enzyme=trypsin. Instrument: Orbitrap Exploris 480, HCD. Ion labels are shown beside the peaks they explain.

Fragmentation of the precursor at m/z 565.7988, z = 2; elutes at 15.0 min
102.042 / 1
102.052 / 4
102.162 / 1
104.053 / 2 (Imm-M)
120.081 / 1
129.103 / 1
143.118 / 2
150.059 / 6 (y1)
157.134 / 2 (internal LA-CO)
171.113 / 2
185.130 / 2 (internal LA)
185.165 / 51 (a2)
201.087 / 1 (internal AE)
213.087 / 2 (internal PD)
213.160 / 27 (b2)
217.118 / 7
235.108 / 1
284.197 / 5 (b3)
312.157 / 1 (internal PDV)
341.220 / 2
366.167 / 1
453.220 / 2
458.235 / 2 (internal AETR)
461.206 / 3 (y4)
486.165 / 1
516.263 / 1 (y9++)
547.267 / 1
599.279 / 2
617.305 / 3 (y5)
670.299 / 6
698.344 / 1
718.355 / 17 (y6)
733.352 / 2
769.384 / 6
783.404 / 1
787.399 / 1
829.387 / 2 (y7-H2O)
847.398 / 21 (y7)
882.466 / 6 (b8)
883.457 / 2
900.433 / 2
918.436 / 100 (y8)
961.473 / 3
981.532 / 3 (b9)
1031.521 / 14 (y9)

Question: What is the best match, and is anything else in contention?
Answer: VLAETRPDVM (confidence 0.99)

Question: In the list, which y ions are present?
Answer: y1, y4, y5, y6, y7, y8 and y9.